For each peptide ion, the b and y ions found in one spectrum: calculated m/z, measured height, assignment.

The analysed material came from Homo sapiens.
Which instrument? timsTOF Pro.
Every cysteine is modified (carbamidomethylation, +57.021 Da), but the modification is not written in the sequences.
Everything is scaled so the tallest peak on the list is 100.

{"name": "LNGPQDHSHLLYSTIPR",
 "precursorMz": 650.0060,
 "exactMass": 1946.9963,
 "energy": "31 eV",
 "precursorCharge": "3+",
 "mzs": [228.1343,285.1557,368.7030,385.2558,486.3035,493.7256,550.2676,550.3166,573.3355,593.8326,606.8096,625.2940,662.3621,719.8755,736.3988,762.3529,832.4312,849.4829,860.9419,917.9634,962.5670,986.4438,1099.5280],
 "intensities": [37,33,48,43,32,49,19,40,40,46,100,41,61,34,50,47,41,8,46,70,46,19,15],
 "label": ["b2","b3","y6 2+","y3","y4","b9 2+","b10 2+","y9 2+","y5","y10 2+","b11 2+","b6","y11 2+","y12 2+","y6","b7","y14 2+","y7","y15 2+","y16 2+","y8","b9","b10"]}

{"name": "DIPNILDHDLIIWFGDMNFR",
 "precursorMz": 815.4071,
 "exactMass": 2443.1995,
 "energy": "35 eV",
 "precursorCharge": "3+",
 "mzs": [436.2303,459.7376,517.2511,567.2708,666.3821,682.2977,706.3632,739.3192,886.3876,918.4680,946.4616,1033.4949,1062.0170,1072.4669,1108.5515,1185.5510,1259.6631,1372.7471],
 "intensities": [20,49,44,15,21,43,43,52,42,15,32,45,13,100,16,14,18,6],
 "label": ["y3","b8 2+","b9 2+","y4","b6","y5","y11 2+","y6","y7","b8","y15 2+","b9","b18 2+","y8","y18 2+","y9","b11","b12"]}

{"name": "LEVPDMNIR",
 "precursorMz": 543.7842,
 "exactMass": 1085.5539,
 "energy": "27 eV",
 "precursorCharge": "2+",
 "mzs": [243.1339,342.2024,402.2459,533.2864,648.3134,745.3661,799.3655,844.4346,973.4771],
 "intensities": [54,32,26,63,28,100,18,10,22],
 "label": ["b2","b3","y3","y4","y5","y6","b7","y7","y8"]}

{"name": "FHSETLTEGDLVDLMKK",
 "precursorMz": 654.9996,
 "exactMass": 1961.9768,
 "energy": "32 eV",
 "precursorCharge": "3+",
 "mzs": [275.2078,285.1346,372.1666,406.2483,423.7595,473.2193,481.2730,501.2092,509.7837,519.3323,574.3050,602.2569,634.3593,715.3409,731.8947,733.4277,796.4160,816.3887,839.9320,846.5117,945.4312,961.5387,1002.4527,1018.5601,1117.4796,1147.6028,1230.5637,1248.6504,1444.6591],
 "intensities": [47,42,29,72,77,50,71,24,79,23,42,28,59,100,88,23,61,63,58,73,41,66,35,37,23,25,34,26,42],
 "label": ["y2","b2","b3","y3","y7 2+","b8 2+","y8 2+","b4","y9 2+","y4","y10 2+","b5","y5","b6","y13 2+","y6","y14 2+","b7","y15 2+","y7","b8","y8","b9","y9","b10","y10","b11","y11","b13"]}